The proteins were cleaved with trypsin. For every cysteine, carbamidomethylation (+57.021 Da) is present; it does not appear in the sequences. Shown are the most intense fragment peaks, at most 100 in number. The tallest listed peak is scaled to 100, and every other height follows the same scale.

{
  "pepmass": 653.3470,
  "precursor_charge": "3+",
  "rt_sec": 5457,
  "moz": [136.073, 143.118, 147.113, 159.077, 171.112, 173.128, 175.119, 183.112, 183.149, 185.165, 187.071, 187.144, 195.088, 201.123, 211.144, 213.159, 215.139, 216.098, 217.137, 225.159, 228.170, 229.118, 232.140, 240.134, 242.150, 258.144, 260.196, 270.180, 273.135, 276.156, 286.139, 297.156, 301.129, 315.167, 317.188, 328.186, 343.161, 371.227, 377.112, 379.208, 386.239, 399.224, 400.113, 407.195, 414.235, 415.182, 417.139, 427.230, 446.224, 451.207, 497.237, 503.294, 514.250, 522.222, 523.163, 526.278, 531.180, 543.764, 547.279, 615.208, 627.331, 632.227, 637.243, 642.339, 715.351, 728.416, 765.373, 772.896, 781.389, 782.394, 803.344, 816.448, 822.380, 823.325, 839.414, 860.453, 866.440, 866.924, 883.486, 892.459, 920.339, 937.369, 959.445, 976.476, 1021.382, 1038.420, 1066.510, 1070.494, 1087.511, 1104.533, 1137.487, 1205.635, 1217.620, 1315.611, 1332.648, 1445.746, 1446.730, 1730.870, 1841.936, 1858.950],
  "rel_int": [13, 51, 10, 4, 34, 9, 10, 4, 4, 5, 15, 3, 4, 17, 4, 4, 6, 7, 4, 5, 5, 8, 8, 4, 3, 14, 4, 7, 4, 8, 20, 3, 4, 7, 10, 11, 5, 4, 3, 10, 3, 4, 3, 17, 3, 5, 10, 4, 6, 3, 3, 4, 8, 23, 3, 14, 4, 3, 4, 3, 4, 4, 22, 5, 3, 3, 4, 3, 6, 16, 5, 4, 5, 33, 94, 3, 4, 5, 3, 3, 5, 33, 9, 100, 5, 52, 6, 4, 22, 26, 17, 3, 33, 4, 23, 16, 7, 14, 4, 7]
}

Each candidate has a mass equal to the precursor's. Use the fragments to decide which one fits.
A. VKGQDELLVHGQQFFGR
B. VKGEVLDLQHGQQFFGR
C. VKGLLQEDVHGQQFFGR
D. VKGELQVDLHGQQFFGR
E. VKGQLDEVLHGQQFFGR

B = VKGEVLDLQHGQQFFGR.

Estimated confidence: secure
Interpreted peaks: 175.119 is y1, 232.140 is y2, 379.208 is y3, 526.278 is y4, 782.394 is y6, 839.414 is y7, 976.476 is y8, 1104.533 is y9, 1217.620 is y10, 1332.648 is y11, 1445.746 is y12, 772.896 is y13^2+, 1730.870 is y15, 1858.950 is y16, 228.170 is b2, 414.235 is b4, 892.459 is b16^2+, 765.373 is y6-17, 822.380 is y7-17, 959.445 is y8-17, 1087.511 is y9-17, 1315.611 is y11-17, 1841.936 is y16-17, 211.144 is b2-17, 386.239 is a4, 286.139 is internal GEV, 297.156 is internal KGE-18, 315.167 is internal KGE, 328.186 is internal VLD, 399.224 is internal GEVL, 451.207 is internal QHGQ